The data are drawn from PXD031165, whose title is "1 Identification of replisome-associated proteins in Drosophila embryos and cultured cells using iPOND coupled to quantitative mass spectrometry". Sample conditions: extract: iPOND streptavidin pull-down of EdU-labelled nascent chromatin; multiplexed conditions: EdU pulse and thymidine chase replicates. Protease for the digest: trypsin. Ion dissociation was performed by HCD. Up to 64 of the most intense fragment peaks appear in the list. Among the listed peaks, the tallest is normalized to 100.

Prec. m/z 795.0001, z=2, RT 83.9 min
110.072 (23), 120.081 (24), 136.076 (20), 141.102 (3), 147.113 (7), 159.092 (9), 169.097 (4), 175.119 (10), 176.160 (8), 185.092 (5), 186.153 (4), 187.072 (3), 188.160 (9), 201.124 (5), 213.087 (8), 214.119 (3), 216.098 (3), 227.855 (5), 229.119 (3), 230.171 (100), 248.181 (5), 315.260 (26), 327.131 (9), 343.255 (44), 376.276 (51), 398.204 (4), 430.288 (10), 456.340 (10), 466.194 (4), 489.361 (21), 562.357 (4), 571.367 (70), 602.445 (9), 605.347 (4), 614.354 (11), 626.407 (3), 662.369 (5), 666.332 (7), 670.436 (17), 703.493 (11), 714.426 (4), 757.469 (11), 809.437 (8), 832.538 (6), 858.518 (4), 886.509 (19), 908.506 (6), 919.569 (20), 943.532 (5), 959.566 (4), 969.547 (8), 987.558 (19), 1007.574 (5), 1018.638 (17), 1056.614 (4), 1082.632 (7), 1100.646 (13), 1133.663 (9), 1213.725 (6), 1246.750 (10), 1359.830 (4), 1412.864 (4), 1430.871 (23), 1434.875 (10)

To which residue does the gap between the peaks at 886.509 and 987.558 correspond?
The step is 101.049; threonine (T) has residue mass 101.048 and matches it.

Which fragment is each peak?
  376.28 y1
  489.36 y2
  602.45 y3
  703.49 y4
  832.54 y5
  919.57 y6
  1018.64 y7
  1133.66 y8
  1246.75 y9
  343.26 b1
  456.34 b2
  571.37 b3
  670.44 b4
  757.47 b5
  886.51 b6
  987.56 b7
  1100.65 b8
  1213.73 b9
  969.55 b7-H2O
  1082.63 b8-H2O
  315.26 a1
  858.52 a6
  959.57 a7
  201.12 internal LD-CO
  229.12 internal LD
  230.17 tag ion

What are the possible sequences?
(+229.16)-LLDVSETLLK(+229.16) (0.99)

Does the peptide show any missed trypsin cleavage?
Missed cleavages: none.